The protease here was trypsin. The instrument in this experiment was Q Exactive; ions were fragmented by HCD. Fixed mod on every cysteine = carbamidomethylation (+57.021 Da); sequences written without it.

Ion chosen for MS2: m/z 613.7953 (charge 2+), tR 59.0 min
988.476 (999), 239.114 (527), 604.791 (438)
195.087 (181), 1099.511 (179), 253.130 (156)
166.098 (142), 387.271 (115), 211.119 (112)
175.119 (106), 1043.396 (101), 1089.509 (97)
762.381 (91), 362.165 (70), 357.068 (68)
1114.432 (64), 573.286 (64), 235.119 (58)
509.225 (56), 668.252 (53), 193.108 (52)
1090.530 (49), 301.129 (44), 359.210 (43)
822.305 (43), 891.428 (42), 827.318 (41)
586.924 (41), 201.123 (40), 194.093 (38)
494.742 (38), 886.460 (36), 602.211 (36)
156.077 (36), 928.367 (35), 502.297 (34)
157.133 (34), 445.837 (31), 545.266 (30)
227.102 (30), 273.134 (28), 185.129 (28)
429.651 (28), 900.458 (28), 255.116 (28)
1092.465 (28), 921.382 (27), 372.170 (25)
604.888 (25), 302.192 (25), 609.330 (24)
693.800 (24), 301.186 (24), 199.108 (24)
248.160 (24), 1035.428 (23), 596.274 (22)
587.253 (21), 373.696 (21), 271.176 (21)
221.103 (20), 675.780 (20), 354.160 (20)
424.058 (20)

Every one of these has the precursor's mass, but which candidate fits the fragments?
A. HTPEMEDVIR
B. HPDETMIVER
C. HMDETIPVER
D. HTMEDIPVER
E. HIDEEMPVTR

Option A, HTPEMEDVIR.

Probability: 99%
Labelled peaks:
  175.119 y1
  199.108 int(TP)
  211.119 a2
  221.103 b2-18
  227.102 int(PE)
  239.114 b2
  271.176 y2-17
  387.271 y3
  494.742 y8^2
  502.297 y4
  545.266 y9^2
  602.211 int(PEMED)
  604.791 precursor-18^2
  762.381 y6
  822.305 b7-18
  891.428 y7
  921.382 b8-18
  988.476 y8